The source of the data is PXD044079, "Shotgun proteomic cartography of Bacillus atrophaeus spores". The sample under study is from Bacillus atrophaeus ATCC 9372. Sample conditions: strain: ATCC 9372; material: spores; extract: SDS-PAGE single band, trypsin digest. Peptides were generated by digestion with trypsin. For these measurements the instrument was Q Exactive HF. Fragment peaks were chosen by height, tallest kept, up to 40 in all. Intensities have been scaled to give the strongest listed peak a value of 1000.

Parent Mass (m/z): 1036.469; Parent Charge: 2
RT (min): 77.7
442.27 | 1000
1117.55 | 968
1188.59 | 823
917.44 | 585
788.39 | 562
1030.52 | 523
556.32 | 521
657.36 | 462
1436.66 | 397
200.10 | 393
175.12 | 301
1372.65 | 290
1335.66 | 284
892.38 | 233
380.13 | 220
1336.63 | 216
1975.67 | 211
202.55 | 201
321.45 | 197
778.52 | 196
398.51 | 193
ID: AQASMM[Oxidation]TM[Oxidation]ASLEMTNPAVR
Reliability: 60%
Lower-ranked matches: AQASM[Oxidation]MTM[Oxidation]ASLEMTNPAVR - 35%
Too few site-determining ions to place the modification firmly.
Protein's organism: Bacillus atrophaeus
Fragment assignments for the leading candidate: [(175.12, "y1"), (200.10, "b2"), (380.13, "internal-MM[Oxidation]T"), (442.27, "y4"), (556.32, "y5"), (657.36, "y6"), (788.39, "y7"), (892.38, "y16-H2O++"), (917.44, "y8"), (1030.52, "y9"), (1117.55, "y10"), (1188.59, "y11"), (1335.66, "y12"), (1436.66, "y13")]